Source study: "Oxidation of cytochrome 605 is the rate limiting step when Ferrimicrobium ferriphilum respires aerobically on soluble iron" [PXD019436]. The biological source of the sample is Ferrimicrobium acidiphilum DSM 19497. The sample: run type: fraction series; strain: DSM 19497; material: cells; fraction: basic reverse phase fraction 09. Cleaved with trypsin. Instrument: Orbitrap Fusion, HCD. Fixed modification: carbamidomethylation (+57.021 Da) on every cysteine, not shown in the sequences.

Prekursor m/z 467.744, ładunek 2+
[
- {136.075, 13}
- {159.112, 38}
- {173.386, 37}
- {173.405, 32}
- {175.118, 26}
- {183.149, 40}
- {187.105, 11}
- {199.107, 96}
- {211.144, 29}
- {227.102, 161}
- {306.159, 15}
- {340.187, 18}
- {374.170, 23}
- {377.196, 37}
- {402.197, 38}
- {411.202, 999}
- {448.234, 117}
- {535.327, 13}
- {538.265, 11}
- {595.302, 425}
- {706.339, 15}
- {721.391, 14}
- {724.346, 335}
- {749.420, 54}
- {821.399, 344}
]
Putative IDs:
1. IPEFAAMR	confident, 99%
Monoisotopic mass: 933.4742 Da; Bond coverage: 7 of 7; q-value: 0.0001; Protein's organism: Ferrimicrobium acidiphilum
Assigned peaks: 175.118 [y1], 306.159 [y2], 377.196 [y3], 448.234 [y4], 595.302 [y5], 724.346 [y6], 821.399 [y7], 411.202 [y7(2+)], 211.144 [b2], 340.187 [b3], 706.339 [y6-18], 402.197 [y7-18(2+)], 183.149 [a2], 199.107 [PE-28 internal], 227.102 [PE internal], 374.170 [PEF internal]